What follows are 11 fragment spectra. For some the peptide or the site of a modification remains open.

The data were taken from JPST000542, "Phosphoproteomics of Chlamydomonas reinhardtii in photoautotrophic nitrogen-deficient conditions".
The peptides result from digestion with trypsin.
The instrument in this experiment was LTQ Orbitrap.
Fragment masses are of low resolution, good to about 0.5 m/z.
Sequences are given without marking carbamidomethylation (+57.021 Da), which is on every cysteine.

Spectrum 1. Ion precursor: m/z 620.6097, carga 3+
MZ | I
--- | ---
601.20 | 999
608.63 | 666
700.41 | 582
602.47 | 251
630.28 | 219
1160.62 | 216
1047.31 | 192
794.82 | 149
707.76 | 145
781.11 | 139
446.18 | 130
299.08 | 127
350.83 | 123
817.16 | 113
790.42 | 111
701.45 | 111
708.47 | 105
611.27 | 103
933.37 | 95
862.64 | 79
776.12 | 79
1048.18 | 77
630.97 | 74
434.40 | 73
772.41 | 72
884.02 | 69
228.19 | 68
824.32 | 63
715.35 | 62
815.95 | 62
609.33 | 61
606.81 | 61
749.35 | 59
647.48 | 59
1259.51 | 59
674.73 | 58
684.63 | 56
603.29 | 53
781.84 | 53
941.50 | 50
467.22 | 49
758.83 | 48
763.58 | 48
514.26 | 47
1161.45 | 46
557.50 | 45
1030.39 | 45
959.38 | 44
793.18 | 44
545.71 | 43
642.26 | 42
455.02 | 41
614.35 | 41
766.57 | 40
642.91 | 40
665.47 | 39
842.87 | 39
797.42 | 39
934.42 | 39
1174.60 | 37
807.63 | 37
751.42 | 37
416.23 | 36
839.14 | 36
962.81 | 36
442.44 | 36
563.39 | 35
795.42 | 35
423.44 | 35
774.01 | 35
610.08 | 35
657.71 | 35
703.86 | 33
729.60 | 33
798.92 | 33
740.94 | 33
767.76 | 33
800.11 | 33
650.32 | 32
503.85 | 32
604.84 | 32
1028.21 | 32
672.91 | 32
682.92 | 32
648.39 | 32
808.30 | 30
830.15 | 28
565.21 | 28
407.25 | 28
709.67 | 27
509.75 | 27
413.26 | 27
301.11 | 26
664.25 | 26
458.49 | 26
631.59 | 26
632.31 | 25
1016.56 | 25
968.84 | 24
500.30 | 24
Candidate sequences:
1. NLAFADADDNLVSTS(ph)AR (prob. 0.80)
2. NLAFADADDNLVST(ph)SAR (prob. 0.15)
3. NLAFADADDNLVS(ph)TSAR (prob. 0.05)
The fragments leave the site open.
Fragment matches under the best match:
m/z 413.26: y(3)
m/z 514.26: y(4)
m/z 601.20: y(5)
m/z 700.41: y(6)
m/z 350.83: y(6)(2+)
m/z 707.76: y(13)(2+)
m/z 781.11: y(14)(2+)
m/z 817.16: y(15)(2+)
m/z 299.08: b(3)
m/z 446.18: b(4)
m/z 632.31: b(6)
m/z 933.37: b(9)
m/z 1047.31: b(10)
m/z 1160.62: b(11)
m/z 1259.51: b(12)
m/z 630.28: b(12)(2+)
m/z 416.23: y(4)-H3PO4
m/z 602.47: y(6)-H3PO4
m/z 794.82: b(16)-H3PO4(2+)
m/z 603.29: y(6)-H3PO4 M+1
m/z 701.45: y(6) M+1
m/z 934.42: b(9) M+1
m/z 1048.18: b(10) M+1
m/z 1161.45: b(11) M+1

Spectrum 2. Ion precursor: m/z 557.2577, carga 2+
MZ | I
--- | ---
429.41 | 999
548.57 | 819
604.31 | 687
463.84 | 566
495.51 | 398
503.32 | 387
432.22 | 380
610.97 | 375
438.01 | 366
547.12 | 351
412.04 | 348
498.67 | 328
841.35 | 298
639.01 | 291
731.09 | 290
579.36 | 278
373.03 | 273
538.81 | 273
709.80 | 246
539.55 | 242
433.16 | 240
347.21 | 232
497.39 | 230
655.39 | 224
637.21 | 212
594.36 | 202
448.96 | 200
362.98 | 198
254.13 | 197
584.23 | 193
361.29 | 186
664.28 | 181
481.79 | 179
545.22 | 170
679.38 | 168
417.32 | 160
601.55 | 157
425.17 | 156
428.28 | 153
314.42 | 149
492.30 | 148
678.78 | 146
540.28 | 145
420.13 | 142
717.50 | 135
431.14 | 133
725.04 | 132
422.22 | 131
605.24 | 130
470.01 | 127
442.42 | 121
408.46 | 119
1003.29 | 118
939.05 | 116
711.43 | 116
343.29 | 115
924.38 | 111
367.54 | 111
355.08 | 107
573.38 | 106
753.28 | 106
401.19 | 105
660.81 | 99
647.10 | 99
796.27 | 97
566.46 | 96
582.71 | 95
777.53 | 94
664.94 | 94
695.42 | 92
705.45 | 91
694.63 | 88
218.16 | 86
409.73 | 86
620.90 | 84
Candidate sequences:
1. SAS(ph)ALTAAWR (prob. 0.50)
2. S(ph)ASALTAAWR (prob. 0.50)
The fragments leave the site open.
Fragment matches under the best match:
m/z 361.29: y(2)
m/z 432.22: y(3)
m/z 503.32: y(4)
m/z 604.31: y(5)
m/z 717.50: y(6)
m/z 753.28: b(8)
m/z 429.41: y(8)-H3PO4(2+)
m/z 412.04: b(5)-H3PO4
m/z 584.23: b(7)-H3PO4
m/z 664.28: b(7)-H2O
m/z 655.39: b(8)-H3PO4
m/z 841.35: b(9)-H3PO4
m/z 548.57: p-H2O(2+)
m/z 605.24: y(5) M+1

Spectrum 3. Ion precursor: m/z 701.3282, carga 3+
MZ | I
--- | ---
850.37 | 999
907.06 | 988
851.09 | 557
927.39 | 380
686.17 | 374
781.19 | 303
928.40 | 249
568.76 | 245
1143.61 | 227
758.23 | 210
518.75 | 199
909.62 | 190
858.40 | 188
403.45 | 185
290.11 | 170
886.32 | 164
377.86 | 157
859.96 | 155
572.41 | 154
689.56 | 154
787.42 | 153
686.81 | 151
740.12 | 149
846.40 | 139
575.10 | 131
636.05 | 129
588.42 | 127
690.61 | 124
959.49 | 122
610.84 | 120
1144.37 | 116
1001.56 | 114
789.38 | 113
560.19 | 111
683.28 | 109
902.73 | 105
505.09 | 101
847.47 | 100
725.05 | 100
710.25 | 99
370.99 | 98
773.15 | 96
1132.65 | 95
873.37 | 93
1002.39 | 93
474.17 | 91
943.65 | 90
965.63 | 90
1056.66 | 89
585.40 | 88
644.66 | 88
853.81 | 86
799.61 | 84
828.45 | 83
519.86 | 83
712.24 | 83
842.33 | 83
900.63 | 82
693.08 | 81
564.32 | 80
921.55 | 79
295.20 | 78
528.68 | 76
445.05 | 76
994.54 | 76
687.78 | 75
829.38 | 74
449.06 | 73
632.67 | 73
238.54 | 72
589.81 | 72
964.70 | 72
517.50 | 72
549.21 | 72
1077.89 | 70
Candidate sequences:
1. M(ox)IS(ph)GLETVSEIDSQLLDR (prob. 0.75)
2. M(ox)ISGLET(ph)VSEIDSQLLDR (prob. 0.10)
The fragments leave the site open.
Fragment matches under the best match:
m/z 290.11: y(2)
m/z 846.40: y(7)
m/z 959.49: y(8)
m/z 588.42: y(10)(2+)
m/z 921.55: y(16)(2+)
m/z 927.39: b(8)
m/z 1143.61: b(10)
m/z 572.41: b(10)(2+)
m/z 686.17: b(12)(2+)
m/z 850.37: b(15)(2+)
m/z 907.06: b(16)(2+)
m/z 964.70: b(17)(2+)
m/z 828.45: y(7)-H2O or b(7)
m/z 928.40: b(8) M+1

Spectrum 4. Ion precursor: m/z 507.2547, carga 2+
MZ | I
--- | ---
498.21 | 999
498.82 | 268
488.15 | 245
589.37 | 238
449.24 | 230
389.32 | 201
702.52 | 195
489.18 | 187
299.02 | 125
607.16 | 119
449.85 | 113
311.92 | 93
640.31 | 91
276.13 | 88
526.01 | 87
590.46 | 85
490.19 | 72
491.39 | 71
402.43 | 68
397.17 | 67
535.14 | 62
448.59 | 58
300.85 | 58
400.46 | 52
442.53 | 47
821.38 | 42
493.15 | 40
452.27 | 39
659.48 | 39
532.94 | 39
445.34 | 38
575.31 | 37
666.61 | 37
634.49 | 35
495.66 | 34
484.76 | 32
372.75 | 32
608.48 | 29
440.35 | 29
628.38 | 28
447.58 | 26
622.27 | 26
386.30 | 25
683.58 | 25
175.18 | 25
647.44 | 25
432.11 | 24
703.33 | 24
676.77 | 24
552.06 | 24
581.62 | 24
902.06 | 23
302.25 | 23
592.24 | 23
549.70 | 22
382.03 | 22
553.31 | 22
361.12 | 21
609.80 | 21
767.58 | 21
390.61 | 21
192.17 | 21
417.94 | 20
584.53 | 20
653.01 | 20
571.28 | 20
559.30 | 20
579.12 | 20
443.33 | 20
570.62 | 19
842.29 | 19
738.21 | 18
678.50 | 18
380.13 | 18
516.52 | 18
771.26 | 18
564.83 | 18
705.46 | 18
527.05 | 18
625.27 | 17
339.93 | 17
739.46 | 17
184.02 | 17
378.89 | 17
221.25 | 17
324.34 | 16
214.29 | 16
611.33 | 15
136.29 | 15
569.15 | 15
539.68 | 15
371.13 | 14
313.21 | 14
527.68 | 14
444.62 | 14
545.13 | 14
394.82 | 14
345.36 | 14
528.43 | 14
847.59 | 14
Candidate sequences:
1. SGS(ph)LTVLTR (prob. 0.55)
2. S(ph)GSLTVLTR (prob. 0.45)
The fragments leave the site open.
Fragment matches under the best match:
m/z 175.18: y(1)
m/z 276.13: y(2)
m/z 389.32: y(3)
m/z 488.15: y(4)
m/z 589.37: y(5)
m/z 702.52: y(6)
m/z 311.92: b(3)
m/z 526.01: b(5)
m/z 607.16: b(6)-H2O
m/z 640.31: b(7)-H3PO4
m/z 821.38: b(8)-H2O
m/z 498.21: p-H2O(2+)
m/z 590.46: y(5) M+1
m/z 703.33: y(6) M+1

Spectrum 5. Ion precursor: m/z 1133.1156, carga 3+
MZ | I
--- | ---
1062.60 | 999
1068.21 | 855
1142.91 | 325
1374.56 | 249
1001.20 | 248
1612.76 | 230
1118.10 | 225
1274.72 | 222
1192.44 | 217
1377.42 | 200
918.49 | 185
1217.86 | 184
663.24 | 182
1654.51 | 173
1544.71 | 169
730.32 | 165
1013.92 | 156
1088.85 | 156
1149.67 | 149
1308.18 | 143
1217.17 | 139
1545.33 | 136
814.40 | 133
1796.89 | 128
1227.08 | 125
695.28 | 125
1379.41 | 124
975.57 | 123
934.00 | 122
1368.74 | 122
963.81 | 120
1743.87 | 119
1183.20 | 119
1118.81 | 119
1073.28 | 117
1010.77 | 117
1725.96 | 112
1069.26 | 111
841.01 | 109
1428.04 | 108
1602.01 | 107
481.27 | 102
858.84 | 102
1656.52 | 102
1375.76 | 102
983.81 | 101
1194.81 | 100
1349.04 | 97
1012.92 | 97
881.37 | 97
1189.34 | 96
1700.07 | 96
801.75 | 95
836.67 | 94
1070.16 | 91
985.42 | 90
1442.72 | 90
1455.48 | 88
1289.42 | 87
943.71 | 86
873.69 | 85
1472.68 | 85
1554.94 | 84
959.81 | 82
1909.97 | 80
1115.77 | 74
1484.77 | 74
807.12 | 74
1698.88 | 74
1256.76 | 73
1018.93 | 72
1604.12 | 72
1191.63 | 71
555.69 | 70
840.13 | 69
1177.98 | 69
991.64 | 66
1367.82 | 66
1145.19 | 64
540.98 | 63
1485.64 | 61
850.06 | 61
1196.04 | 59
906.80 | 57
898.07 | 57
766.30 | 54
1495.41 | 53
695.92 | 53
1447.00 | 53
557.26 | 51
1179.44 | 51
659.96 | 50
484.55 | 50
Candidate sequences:
1. LVSLDQEM(ox)ADRPDDAAS(ph)LSAAEAS(ph)DDDEER (prob. 0.70)
2. LVS(ph)LDQEM(ox)ADRPDDAASLSAAEAS(ph)DDDEER (prob. 0.10)
3. LVSLDQEM(ox)ADRPDDAASLS(ph)AAEAS(ph)DDDEER (prob. 0.05)
The fragments leave the site open.
Fragment matches under the best match:
m/z 663.24: y(5)
m/z 1145.19: y(9)
m/z 1374.56: y(12)
m/z 1654.51: y(14)
m/z 1013.92: y(18)(2+)
m/z 1062.60: y(19)(2+)
m/z 1274.72: b(11)
m/z 1743.87: b(16)
m/z 1012.92: b(18)(2+)
m/z 1191.63: b(22)(2+)
m/z 1227.08: b(23)(2+)
m/z 918.49: y(8)-H3PO4
m/z 814.40: y(15)-H3PO4(2+)
m/z 850.06: y(16)-H3PO4(2+)
m/z 985.42: b(9)-H2O
m/z 1256.76: b(11)-H2O
m/z 906.80: b(17)-H3PO4(2+)
m/z 963.81: b(18)-H3PO4(2+)
m/z 1118.10: b(21)-H2O(2+)
m/z 1142.91: b(22)-H3PO4(2+)
m/z 1177.98: b(23)-H3PO4(2+)

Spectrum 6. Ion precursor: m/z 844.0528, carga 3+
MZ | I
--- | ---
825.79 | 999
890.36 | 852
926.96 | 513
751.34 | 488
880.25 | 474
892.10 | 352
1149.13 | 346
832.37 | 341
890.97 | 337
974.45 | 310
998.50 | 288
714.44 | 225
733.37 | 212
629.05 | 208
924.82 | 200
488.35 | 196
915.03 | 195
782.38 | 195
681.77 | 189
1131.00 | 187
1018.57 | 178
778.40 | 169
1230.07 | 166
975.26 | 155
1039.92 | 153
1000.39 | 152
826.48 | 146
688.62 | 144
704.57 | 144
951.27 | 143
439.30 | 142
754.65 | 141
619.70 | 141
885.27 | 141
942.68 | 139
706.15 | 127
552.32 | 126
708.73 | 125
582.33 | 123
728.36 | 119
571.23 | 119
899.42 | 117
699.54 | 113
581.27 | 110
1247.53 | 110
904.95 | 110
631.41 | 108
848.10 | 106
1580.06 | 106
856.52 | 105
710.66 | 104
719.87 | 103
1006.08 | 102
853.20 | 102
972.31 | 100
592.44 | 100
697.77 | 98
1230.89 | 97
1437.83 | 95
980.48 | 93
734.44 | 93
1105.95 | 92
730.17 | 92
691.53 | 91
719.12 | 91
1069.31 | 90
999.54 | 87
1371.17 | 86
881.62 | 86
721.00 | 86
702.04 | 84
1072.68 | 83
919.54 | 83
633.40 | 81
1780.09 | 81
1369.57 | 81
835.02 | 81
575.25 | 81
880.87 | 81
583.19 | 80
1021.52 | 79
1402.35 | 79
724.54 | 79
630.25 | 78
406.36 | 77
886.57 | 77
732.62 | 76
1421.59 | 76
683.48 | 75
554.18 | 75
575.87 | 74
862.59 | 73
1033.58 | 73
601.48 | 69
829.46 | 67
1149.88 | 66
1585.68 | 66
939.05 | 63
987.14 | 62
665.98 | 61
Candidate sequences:
1. LAAAAAADGGSAAPEAAAAAAEPAT(ph)PASQ (prob. 0.85)
Fragment matches:
m/z 751.34: y(7)
m/z 880.25: y(8)
m/z 951.27: y(9)
m/z 856.52: b(11)
m/z 998.50: b(13)
m/z 1437.83: b(18)
m/z 825.79: b(21)(2+)
m/z 890.36: b(22)(2+)
m/z 939.05: b(23)(2+)
m/z 974.45: b(24)(2+)
m/z 1149.13: b(27)(2+)
m/z 782.38: y(8)-H3PO4
m/z 1585.68: y(17)-H2O
m/z 987.14: y(22)-H2O(2+)
m/z 980.48: b(13)-H2O
m/z 999.54: b(13) M+1

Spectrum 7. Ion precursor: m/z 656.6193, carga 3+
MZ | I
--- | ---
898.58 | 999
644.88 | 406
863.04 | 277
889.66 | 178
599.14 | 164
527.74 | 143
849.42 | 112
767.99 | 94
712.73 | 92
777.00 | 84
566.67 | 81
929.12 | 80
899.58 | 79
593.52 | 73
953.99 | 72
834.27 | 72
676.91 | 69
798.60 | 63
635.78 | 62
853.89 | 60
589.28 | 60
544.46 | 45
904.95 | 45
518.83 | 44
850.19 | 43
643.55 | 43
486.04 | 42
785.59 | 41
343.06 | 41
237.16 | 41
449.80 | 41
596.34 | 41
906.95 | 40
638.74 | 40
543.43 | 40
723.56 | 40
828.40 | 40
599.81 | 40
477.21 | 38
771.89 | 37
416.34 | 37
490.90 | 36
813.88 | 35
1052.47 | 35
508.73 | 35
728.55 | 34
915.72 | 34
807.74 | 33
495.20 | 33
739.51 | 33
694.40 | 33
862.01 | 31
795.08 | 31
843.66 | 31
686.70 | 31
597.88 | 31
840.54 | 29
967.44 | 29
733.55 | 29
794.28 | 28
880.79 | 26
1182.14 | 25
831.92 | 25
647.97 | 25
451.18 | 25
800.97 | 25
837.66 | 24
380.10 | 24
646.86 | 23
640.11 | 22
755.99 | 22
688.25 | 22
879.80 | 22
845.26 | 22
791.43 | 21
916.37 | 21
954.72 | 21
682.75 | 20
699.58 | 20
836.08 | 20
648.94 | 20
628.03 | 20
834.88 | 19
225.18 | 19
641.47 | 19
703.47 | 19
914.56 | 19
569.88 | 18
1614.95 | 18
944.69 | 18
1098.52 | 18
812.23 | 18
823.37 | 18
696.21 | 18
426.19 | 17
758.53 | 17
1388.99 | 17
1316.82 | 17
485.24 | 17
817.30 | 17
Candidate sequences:
1. ATAGDEAVLSHGTNS(ph)GSSAR (prob. 0.60)
2. ATAGDEAVLSHGT(ph)NSGSSAR (prob. 0.15)
3. ATAGDEAVLSHGTNSGS(ph)SAR (prob. 0.10)
4. ATAGDEAVLSHGTNSGSS(ph)AR (prob. 0.10)
The fragments leave the site open.
Fragment matches under the best match:
m/z 477.21: y(5)
m/z 916.37: y(9)
m/z 676.91: y(13)(2+)
m/z 712.73: y(14)(2+)
m/z 777.00: y(15)(2+)
m/z 863.04: y(17)(2+)
m/z 898.58: y(18)(2+)
m/z 416.34: b(5)
m/z 828.40: b(9)
m/z 1052.47: b(11)
m/z 862.01: b(18)(2+)
m/z 767.99: y(15)-H2O(2+)
m/z 785.59: y(16)-H3PO4(2+)
m/z 813.88: y(17)-H3PO4(2+)
m/z 849.42: y(18)-H3PO4(2+)
m/z 889.66: y(18)-H2O(2+)
m/z 566.67: y(18)-H3PO4(3+)
m/z 599.14: b(7)-NH3 or y(18)(3+)

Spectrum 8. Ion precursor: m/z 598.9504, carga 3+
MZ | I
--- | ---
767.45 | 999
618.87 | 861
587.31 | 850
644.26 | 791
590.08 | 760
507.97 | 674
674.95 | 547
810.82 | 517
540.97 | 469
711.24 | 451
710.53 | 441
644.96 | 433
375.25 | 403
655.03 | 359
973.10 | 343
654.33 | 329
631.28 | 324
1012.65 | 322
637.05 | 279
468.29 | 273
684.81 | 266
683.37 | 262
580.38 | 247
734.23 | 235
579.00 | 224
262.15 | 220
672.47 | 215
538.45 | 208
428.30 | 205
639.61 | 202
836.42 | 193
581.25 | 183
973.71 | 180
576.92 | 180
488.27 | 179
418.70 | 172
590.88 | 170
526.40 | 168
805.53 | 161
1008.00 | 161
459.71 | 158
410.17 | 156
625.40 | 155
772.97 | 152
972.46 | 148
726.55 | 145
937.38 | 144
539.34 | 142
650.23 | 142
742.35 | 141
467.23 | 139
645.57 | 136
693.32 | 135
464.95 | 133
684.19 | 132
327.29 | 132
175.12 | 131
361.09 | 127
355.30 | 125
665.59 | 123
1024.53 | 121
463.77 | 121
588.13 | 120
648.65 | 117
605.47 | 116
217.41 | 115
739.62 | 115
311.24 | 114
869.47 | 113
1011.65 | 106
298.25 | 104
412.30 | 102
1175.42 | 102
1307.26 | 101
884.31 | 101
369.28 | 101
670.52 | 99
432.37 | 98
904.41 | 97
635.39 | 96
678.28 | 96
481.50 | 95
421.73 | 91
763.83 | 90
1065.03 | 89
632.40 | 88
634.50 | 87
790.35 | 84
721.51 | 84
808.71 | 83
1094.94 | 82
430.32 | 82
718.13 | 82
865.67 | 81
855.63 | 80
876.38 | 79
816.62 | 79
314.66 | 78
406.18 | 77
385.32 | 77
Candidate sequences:
1. DTAAAGSGGS(ph)PAAAAALLSR (prob. 0.85)
2. DTAAAGS(ph)GGSPAAAAALLSR (prob. 0.05)
The fragments leave the site open.
Fragment matches under the best match:
m/z 175.12: y(1)
m/z 262.15: y(2)
m/z 375.25: y(3)
m/z 488.27: y(4)
m/z 655.03: y(14)(2+)
m/z 430.32: b(5)
m/z 631.28: b(8)
m/z 618.87: b(15)(2+)
m/z 654.33: b(16)(2+)
m/z 711.24: b(17)(2+)
m/z 767.45: b(18)(2+)
m/z 810.82: b(19)(2+)
m/z 634.50: y(15)-H3PO4(2+)
m/z 605.47: b(16)-H3PO4(2+)
m/z 683.37: y(15)(2+) or y(7)-H2O
m/z 632.40: b(8) M+1

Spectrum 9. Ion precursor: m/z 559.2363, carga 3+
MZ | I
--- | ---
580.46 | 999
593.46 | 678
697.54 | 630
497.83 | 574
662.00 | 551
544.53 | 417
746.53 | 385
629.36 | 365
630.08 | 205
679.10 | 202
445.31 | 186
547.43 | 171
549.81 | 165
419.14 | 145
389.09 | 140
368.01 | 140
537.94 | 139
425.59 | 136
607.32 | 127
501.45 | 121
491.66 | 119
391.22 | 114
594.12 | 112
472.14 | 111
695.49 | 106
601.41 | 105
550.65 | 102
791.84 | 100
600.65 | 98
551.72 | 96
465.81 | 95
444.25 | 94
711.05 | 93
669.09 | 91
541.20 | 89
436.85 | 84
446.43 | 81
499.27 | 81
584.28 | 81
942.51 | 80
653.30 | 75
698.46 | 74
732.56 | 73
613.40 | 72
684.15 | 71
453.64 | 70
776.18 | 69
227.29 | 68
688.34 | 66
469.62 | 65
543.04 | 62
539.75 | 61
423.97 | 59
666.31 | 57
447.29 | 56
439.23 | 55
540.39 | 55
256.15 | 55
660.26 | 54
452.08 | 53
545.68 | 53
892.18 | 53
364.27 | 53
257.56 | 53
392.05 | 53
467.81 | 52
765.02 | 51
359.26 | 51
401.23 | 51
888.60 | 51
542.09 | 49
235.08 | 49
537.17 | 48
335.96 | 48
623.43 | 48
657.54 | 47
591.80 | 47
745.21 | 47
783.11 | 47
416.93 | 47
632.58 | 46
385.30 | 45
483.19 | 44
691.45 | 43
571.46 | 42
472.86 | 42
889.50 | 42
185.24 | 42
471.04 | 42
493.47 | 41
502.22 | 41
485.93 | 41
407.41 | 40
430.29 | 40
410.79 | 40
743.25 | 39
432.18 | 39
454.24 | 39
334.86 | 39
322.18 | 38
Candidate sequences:
1. SPAYGALS(ph)DHQFM(ox)R (prob. 0.99)
Fragment matches:
m/z 322.18: y(2)
m/z 600.65: y(9)(2+)
m/z 629.36: y(10)(2+)
m/z 711.05: y(11)(2+)
m/z 746.53: y(12)(2+)
m/z 185.24: b(2)
m/z 256.15: b(3)
m/z 419.14: b(4)
m/z 547.43: b(6)
m/z 660.26: b(7)
m/z 942.51: b(9)
m/z 472.14: b(9)(2+)
m/z 580.46: y(10)-H3PO4(2+)
m/z 662.00: y(11)-H3PO4(2+)
m/z 697.54: y(12)-H3PO4(2+)
m/z 391.22: a(4)
m/z 497.83: y(12)(3+) or y(13)-H3PO4(3+)

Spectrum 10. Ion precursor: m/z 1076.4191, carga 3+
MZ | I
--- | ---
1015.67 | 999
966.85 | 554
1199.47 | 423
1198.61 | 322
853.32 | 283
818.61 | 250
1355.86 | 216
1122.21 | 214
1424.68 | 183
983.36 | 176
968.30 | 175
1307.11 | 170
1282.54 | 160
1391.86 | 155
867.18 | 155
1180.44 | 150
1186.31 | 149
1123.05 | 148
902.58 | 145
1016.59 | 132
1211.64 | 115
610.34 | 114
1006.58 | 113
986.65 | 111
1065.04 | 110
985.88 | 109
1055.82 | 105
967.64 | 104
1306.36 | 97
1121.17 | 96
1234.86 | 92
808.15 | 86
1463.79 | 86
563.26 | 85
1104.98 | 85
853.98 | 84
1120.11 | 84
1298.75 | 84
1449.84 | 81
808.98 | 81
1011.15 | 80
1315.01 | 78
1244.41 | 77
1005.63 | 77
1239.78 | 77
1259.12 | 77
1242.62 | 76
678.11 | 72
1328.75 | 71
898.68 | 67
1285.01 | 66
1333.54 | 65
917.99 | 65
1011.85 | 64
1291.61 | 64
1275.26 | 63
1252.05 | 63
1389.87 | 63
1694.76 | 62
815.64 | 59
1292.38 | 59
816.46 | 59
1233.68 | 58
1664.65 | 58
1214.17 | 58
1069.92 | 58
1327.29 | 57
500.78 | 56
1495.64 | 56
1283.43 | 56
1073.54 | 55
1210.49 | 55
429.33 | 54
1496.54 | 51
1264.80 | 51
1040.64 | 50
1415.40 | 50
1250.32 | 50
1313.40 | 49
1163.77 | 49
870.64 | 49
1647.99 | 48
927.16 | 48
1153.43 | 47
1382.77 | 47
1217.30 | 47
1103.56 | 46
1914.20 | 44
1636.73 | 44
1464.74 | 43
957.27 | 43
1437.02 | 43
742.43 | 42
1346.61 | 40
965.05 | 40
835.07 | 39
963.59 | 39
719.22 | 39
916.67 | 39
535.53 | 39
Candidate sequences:
1. SSAGGSAGAGGPEPDPEAPHS(ph)DIDT(ph)EDLM(ox)AGR (prob. 0.99)
Fragment matches:
m/z 563.26: y(5)
m/z 1103.56: y(9)
m/z 818.61: y(13)(2+)
m/z 867.18: y(14)(2+)
m/z 902.58: y(15)(2+)
m/z 966.85: y(16)(2+)
m/z 1015.67: y(17)(2+)
m/z 1186.31: y(20)(2+)
m/z 1234.86: y(21)(2+)
m/z 1291.61: y(23)(2+)
m/z 1327.29: y(24)(2+)
m/z 1355.86: y(25)(2+)
m/z 986.65: b(13)
m/z 1198.61: b(15)
m/z 1424.68: b(17)
m/z 1495.64: b(18)
m/z 1389.87: b(28)(2+)
m/z 1005.63: y(9)-H3PO4
m/z 1199.47: y(10)-NH3
m/z 1233.68: y(11)-H3PO4
m/z 917.99: y(16)-H3PO4(2+)
m/z 1214.17: y(22)-H3PO4(2+)
m/z 1242.62: y(23)-H3PO4(2+)
m/z 1282.54: y(23)-H2O(2+)
m/z 1180.44: b(15)-H2O
m/z 1449.84: b(30)-H3PO4(2+)
m/z 1006.58: b(22)(2+) or y(17)-H2O(2+)
m/z 1496.54: b(18) M+1

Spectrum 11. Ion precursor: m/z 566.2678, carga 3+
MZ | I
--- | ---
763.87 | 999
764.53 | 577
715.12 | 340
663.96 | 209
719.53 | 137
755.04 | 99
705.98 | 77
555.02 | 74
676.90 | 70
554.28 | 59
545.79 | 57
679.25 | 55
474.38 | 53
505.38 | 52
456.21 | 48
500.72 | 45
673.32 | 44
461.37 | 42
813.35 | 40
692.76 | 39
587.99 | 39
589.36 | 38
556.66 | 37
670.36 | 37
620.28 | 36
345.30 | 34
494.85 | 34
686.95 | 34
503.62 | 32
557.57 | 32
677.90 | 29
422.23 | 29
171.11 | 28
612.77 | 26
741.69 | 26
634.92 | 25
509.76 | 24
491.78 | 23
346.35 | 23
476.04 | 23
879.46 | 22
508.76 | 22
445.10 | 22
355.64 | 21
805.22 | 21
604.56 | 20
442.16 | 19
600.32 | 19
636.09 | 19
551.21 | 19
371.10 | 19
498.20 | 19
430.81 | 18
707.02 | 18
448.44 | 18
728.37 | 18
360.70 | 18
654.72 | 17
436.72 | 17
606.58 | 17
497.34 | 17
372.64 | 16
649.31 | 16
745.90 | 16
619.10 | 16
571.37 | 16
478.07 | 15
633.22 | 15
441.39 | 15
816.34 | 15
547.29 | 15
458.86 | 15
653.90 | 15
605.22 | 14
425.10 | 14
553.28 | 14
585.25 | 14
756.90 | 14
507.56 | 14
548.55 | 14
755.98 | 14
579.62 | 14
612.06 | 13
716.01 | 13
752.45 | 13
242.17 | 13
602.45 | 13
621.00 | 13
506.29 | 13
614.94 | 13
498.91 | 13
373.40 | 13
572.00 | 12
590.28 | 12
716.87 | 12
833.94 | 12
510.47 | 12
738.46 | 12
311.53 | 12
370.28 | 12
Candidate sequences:
1. AVAESLVS(ph)RDDEGLR (prob. 0.95)
Fragment matches:
m/z 345.30: y(3)
m/z 474.38: y(4)
m/z 589.36: y(5)
m/z 663.96: y(11)(2+)
m/z 763.87: y(13)(2+)
m/z 171.11: b(2)
m/z 670.36: b(7)
m/z 676.90: b(12)(2+)
m/z 719.53: y(12)-H2O(2+)
m/z 715.12: y(13)-H3PO4(2+)
m/z 755.04: y(13)-H2O(2+)
m/z 590.28: y(5) M+1